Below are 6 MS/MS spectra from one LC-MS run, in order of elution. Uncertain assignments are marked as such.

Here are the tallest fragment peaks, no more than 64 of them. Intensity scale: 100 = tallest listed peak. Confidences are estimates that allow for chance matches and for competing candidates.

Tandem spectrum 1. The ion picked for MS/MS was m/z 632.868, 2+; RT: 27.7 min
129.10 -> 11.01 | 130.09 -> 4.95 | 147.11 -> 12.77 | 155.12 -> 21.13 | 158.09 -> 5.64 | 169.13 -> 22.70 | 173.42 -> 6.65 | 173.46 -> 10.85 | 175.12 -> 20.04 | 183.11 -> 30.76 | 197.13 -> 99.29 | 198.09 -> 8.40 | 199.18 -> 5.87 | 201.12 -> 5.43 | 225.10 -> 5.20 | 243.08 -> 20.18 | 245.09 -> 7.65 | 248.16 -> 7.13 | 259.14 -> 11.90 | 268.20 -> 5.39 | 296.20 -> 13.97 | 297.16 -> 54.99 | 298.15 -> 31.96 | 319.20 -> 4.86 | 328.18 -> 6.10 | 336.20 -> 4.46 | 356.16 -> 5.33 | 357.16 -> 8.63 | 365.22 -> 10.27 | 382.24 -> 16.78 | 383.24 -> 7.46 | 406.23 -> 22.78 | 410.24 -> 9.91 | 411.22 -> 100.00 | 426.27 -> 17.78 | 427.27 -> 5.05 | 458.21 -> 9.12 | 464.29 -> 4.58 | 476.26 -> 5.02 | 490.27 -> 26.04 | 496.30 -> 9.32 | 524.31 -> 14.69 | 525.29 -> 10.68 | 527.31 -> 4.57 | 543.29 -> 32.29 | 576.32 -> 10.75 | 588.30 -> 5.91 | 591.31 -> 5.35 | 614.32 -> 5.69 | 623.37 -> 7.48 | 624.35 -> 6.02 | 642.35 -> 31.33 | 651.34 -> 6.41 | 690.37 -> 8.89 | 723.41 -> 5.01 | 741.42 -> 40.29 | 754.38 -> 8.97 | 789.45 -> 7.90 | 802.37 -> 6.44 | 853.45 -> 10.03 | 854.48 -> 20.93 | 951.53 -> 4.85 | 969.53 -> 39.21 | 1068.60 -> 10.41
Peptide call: [+26.0157]-LGVDIVVHSATK
How sure: highly likely, 85%
Other contenders: something else - less likely, 15%
Marked peaks:
- y1-H2O, 129.10
- y1-NH3, 130.09
- y1, 147.11
- a2, 169.13
- b2, 197.13
- int HS, 225.10
- y2, 248.16
- a3, 268.20
- b3, 296.20
- y3, 319.20
- int VDI, 328.18
- int VVH, 336.20
- y4, 406.23
- b4, 411.22
- y9-H2O++, 476.26
- b5, 524.31
- y5, 543.29
- b6, 623.37
- precursor-NH3++, 624.35
- y6, 642.35
- y7-H2O, 723.41
- y7, 741.42
- y9-H2O, 951.53
- y9, 969.53
- y10, 1068.60

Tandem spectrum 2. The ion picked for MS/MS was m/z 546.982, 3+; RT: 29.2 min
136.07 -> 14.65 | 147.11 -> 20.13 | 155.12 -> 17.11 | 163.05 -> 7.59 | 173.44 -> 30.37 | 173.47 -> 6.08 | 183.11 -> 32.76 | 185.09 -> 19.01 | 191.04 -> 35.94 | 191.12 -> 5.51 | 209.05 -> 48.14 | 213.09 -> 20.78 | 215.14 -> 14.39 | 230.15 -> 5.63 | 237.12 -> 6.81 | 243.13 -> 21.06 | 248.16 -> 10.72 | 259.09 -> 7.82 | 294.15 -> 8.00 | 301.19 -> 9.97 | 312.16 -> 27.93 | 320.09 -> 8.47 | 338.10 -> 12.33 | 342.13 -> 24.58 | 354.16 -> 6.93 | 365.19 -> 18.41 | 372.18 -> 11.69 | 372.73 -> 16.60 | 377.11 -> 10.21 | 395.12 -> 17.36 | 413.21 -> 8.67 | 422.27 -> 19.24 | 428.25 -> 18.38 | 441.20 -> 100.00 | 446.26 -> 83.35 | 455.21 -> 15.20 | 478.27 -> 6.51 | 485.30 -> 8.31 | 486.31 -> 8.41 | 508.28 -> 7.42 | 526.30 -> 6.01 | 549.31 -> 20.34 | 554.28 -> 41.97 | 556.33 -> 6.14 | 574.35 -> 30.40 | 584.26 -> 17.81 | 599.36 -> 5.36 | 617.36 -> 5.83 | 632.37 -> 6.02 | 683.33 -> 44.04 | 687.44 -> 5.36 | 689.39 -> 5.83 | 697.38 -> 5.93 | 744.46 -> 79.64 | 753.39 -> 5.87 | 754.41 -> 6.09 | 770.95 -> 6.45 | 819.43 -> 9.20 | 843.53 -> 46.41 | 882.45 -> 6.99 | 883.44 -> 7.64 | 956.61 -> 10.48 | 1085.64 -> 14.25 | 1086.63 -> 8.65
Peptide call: [+26.0157]-VGEEIEIVGIKPTTK
How sure: highly likely, 90%
Marked peaks:
- y1, 147.11
- a2, 155.12
- b2, 183.11
- int EI-CO, 215.14
- y2-H2O, 230.15
- int EI, 243.13
- y2, 248.16
- int EE, 259.09
- b3-H2O, 294.15
- b3, 312.16
- int EEI-H2O, 354.16
- int EEI, 372.18
- y7++, 372.73
- y8++, 422.27
- y4-H2O, 428.25
- b4, 441.20
- y4, 446.26
- b5, 554.28
- y5, 574.35
- b6, 683.33
- y6, 687.44
- y7, 744.46
- y8, 843.53
- y9, 956.61
- y10, 1085.64

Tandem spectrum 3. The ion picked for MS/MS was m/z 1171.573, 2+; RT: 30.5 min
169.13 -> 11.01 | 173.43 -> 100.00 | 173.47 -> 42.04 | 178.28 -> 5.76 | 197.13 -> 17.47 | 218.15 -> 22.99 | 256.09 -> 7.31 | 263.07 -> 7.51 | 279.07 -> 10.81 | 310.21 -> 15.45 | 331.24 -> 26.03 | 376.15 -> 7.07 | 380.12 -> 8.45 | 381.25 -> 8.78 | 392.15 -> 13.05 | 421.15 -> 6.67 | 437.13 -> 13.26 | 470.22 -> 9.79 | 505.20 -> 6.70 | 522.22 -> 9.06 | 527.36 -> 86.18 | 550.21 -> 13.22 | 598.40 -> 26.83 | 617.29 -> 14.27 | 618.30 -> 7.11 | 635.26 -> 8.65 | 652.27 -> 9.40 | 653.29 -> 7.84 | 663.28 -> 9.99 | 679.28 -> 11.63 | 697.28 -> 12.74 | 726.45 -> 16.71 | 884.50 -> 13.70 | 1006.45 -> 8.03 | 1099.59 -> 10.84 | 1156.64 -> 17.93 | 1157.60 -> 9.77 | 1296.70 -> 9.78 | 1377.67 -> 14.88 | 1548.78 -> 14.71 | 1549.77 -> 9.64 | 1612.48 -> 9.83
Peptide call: GTDM[+31.9898]LFITAGM[+15.9949]GGGTGTGAAPVIAK
How sure: about even, 40%
Other contenders: something else - about even, 60%
Marked peaks:
- y2, 218.15
- b3-H2O, 256.09
- int PVI, 310.21
- y3, 331.24
- int APVI, 381.25
- b4, 437.13
- a5, 522.22
- y5, 527.36
- b5, 550.21
- y6, 598.40
- b6-H2O, 679.28
- b6, 697.28
- y8, 726.45
- y13, 1099.59
- y14, 1156.64

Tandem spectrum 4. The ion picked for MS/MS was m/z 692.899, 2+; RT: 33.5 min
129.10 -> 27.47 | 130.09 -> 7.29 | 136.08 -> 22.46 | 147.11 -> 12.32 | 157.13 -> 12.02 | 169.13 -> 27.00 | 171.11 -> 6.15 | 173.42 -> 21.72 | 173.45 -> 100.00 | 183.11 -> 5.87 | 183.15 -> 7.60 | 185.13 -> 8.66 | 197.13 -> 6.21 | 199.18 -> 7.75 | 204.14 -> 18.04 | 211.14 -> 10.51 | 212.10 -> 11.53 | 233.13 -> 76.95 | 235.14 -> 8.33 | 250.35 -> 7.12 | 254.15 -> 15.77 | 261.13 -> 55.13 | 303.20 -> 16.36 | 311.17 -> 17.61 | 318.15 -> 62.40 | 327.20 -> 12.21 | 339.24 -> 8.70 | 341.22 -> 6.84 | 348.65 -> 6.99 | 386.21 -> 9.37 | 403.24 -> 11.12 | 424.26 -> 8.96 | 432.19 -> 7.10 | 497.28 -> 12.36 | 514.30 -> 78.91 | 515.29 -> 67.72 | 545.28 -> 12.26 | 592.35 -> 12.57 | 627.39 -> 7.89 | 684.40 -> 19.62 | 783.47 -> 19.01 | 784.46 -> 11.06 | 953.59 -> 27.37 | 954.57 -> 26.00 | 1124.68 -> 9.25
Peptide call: not identified

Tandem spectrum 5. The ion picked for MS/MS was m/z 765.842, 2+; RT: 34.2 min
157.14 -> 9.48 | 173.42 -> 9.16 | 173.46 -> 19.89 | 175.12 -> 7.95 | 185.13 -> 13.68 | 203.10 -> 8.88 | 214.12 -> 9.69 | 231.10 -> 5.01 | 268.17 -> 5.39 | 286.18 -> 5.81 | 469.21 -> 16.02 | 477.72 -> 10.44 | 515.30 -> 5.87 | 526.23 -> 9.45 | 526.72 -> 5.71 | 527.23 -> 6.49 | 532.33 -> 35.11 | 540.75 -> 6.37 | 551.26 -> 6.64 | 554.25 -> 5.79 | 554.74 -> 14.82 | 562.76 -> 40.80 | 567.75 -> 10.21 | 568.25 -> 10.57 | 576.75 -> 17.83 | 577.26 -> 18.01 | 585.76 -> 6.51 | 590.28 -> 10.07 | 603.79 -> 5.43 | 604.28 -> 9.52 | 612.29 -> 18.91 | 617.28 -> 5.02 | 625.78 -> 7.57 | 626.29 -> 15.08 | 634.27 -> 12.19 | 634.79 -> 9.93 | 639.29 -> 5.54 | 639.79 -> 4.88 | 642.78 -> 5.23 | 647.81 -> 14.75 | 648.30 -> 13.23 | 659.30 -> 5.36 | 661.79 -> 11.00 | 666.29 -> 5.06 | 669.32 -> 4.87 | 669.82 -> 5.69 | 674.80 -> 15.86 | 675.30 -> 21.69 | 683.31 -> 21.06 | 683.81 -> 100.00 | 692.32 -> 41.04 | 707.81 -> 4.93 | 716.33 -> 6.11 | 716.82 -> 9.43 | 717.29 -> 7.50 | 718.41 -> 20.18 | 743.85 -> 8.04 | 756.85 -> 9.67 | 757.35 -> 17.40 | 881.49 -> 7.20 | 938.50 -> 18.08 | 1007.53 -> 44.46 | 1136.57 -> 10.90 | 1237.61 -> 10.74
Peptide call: not identified

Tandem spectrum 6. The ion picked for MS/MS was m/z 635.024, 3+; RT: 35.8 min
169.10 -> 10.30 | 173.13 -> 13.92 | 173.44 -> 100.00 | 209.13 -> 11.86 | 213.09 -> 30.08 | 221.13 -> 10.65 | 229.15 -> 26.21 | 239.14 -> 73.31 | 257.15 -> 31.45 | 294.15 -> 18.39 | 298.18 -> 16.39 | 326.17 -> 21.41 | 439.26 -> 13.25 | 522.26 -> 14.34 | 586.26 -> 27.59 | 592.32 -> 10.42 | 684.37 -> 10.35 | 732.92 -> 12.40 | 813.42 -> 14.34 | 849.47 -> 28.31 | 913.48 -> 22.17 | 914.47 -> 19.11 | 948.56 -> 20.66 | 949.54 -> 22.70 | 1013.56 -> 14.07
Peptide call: [+26.0157]-EGIIPAIESSHALAEVIK
How sure: about even, 40%
Other contenders: something else - about even, 60%
Marked peaks:
- b2, 213.09
- a3, 298.18
- b3, 326.17
- b4, 439.26
- y11++, 592.32
- y13++, 684.37
- y14++, 732.92
- b16-H2O++, 813.42
- b8, 849.47
- y9-H2O, 949.54

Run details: Biological source: Fusobacterium nucleatum subsp. nucleatum ATCC 23726. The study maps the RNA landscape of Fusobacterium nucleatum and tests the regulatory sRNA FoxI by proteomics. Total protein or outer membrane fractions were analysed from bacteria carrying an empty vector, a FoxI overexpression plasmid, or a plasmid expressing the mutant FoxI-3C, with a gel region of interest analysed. The sample: strain: ATCC 23726. Enzyme: trypsin. Spectra from Orbitrap Fusion, fragmentation method HCD.